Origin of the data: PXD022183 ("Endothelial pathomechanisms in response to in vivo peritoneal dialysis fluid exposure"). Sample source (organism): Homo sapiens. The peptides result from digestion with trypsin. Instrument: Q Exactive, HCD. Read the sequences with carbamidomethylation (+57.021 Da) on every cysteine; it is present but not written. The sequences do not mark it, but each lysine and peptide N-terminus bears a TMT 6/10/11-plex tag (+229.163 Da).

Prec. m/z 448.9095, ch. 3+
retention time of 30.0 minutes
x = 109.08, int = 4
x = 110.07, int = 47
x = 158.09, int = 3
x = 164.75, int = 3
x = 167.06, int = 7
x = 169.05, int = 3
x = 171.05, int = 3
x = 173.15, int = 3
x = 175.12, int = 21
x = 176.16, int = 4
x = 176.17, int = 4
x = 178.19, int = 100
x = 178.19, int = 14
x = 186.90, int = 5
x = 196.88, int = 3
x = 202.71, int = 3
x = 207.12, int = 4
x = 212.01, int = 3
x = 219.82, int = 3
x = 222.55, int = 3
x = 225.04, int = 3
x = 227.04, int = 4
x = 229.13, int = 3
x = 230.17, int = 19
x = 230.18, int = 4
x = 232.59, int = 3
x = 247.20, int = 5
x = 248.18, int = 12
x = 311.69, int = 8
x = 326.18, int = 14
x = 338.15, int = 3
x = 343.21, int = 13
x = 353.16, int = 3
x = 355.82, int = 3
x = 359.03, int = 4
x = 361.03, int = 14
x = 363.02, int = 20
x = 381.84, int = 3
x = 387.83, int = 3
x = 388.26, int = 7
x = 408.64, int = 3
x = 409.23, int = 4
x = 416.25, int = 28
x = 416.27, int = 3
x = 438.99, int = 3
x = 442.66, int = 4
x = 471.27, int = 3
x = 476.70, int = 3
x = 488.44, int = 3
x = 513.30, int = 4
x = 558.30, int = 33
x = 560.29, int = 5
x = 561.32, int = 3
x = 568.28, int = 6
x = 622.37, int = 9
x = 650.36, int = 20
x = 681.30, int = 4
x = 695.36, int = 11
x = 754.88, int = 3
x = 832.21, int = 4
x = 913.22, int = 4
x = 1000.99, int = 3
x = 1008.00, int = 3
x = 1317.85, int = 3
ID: WPHHSQPAR
How sure: very high, 99%
Other candidates: none in contention
Molecular formula: C58[13C]4H90N19[15N]O14
Theoretical neutral mass: 1343.7050 Da
Intensity explained: 43%
Protein: Sorbin and SH3 domain-containing protein 1 (SORBS1, Q9BX66)
Location: 218-226
Taxon: Homo sapiens
Neutral mass: 1343.707 Da
Assignments:
- 110.07: imm(H)
- 158.09: y1-NH3
- 175.12: y1
- 229.13: y2-NH3
- 230.17: tag ion
- 326.18: y3-NH3
- 343.21: y3
- 353.16: internal HSQ
- 388.26: a1
- 416.25: b1
- 471.27: y4
- 513.30: b2
- 558.30: y5
- 622.37: a3
- 650.36: b3
- 695.36: y6